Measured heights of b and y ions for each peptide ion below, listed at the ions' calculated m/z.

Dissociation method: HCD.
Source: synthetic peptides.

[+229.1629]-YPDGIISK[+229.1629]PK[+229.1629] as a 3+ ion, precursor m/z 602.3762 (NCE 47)
376.276	20	y1
393.234	50	b1
415.797	2	y3++
459.313	5	y4++
473.328	100	y2
515.855	5	y5++
572.397	2	y6++
600.908	8	y7++
605.313	21	b3
658.421	2	y8++
662.335	17	b4
706.948	4	y9++
775.419	9	b5
830.586	2	y3
888.503	4	b6
917.618	5	y4
975.535	3	b7
1030.703	3	y5

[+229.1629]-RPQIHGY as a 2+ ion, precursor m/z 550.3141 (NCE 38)
182.081	10	y1
239.103	11	y2
362.737	12	b4++
376.162	82	y3
386.271	31	b1
431.266	100	b5++
459.777	44	b6++
483.324	10	b2
489.246	8	y4
611.383	24	b3
714.357	24	y6
724.467	37	b4

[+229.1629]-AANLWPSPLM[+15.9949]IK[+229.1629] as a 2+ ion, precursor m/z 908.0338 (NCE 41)
301.207	28	b1
372.244	28	b2
376.276	33	y1
486.287	100	b3
489.360	16	y2
599.371	59	b4
636.395	2	y3
785.451	19	b5
846.532	2	y5
969.536	3	b7
1030.617	2	y7

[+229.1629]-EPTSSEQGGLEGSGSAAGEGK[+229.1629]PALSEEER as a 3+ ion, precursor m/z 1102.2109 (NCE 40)
175.119	40	y1
304.162	39	y2
359.213	100	b1
433.204	13	y3
456.266	8	b2
557.313	17	b3
562.247	7	y4
644.345	20	b4
649.279	21	y5
672.870	16	y10++
731.377	17	b5
737.391	4	y11++
762.363	12	y6
765.902	7	y12++
801.420	6	y13++
833.400	11	y7
836.939	4	y14++
860.420	31	b6
880.455	4	y15++
908.966	3	y16++
930.453	94	y8
952.482	5	y17++
980.992	14	y18++
988.478	18	b7
1045.500	15	b8
1102.521	88	b9
1159.077	4	y22++
1188.090	4	b21++
1215.605	11	b10
1223.106	5	y23++
1287.711	4	y9
1344.732	28	y10
1374.660	3	y26++
1401.670	3	b12
1473.710	12	y28++
1530.796	15	y12
1565.757	3	b28++
1601.833	10	y13
1672.870	6	y14
1759.902	3	y15
1816.924	5	y16
1903.956	4	y17
1960.977	8	y18

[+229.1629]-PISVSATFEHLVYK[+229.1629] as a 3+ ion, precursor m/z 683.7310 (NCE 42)
327.223	2	b1
376.276	79	y1
440.307	27	b2
444.779	4	y5++
527.339	30	b3
539.339	100	y2
626.407	37	b4
638.407	89	y3
649.851	19	b10++
706.393	2	b11++
713.440	37	b5
751.492	46	y4
784.477	33	b6
885.524	39	b7
888.550	10	y5
1017.593	3	y6
1032.593	12	b8
1161.635	31	b9

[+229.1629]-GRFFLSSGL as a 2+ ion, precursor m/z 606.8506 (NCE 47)
132.102	100	y1
189.123	97	y2
276.155	18	y3
287.192	13	b1
363.187	5	y4
369.218	38	b4++
425.760	13	b5++
443.293	21	b2
469.276	13	b6++
512.792	5	b7++
541.303	5	b8++
590.361	10	b3
737.430	15	b4
850.514	3	b5
937.546	3	b6

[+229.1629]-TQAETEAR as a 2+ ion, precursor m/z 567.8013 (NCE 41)
175.119	73	y1
246.156	100	y2
331.218	20	b1
459.276	26	b2
476.246	22	y4
530.314	23	b3
659.356	31	b4
676.326	16	y6
760.404	27	b5
804.385	16	y7
889.446	37	b6

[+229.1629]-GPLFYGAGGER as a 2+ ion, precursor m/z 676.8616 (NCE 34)
175.119	100	y1
287.192	82	b1
304.162	4	y2
361.183	4	y3
384.244	5	b2
418.204	11	y4
489.242	6	y5
497.328	39	b3
533.769	3	y10++
546.263	26	y6
644.397	81	b4
709.326	39	y7
807.460	32	b5
856.395	28	y8
864.482	32	b6
935.519	31	b7
969.479	6	y9
992.540	18	b8
1049.562	19	b9
1066.532	48	y10
1178.604	37	b10

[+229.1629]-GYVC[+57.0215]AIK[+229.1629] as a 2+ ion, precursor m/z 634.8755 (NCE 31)
287.192	29	b1
376.276	100	y1
450.255	58	b2
489.360	33	y2
549.323	55	b3
560.397	36	y3
709.354	35	b4
720.428	82	y4
780.391	55	b5
819.496	47	y5
893.475	59	b6
982.559	21	y6

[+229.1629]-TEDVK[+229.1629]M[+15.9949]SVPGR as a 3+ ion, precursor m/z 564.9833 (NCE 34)
175.119	38	y1
329.193	26	y3
331.218	9	b1
428.262	16	y4
460.260	11	b2
510.297	4	y7++
515.294	11	y5
516.310	26	b5++
559.831	95	y8++
575.287	100	b3
589.828	12	b6++
617.345	7	y9++
633.344	16	b7++
674.356	9	b4
681.866	5	y10++
682.878	39	b8++
759.916	18	b10++

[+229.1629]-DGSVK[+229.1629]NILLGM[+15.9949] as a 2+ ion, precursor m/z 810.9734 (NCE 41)
166.053	5	y1
223.075	7	y2
336.159	1	y3
345.197	14	b1
402.219	4	b2
473.292	14	b5++
489.251	12	b3
530.314	100	b6++
586.856	76	b7++
588.319	12	b4
643.398	59	b8++
699.940	13	b9++
728.450	5	b10++
945.577	3	b5
1059.620	8	b6
1172.704	3	b7
1285.788	2	b8

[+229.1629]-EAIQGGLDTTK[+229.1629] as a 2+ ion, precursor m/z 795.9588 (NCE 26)
359.213	46	b1
376.276	29	y1
430.250	49	b2
477.323	15	y2
524.795	2	y8++
543.334	74	b3
578.371	100	y3
581.337	1	y9++
671.393	55	b4
693.398	20	y4
728.414	15	b5
785.435	8	b6
806.482	6	y5
863.504	15	y6
898.520	12	b7
920.525	46	y7
1013.547	51	b8
1048.584	30	y8
1161.668	14	y9
1232.705	19	y10

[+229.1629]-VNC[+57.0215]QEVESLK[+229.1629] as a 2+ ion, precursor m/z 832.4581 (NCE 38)
329.239	82	b1
376.276	100	y1
443.282	42	b2
489.360	27	y2
576.392	51	y3
603.312	19	b3
705.434	31	y4
731.371	22	b4
804.503	21	y5
860.413	49	b5
933.545	10	y6
959.482	19	b6
1061.604	5	y7
1088.524	18	b7
1175.556	10	b8
1221.635	4	y8
1288.641	3	b9
1335.678	7	y9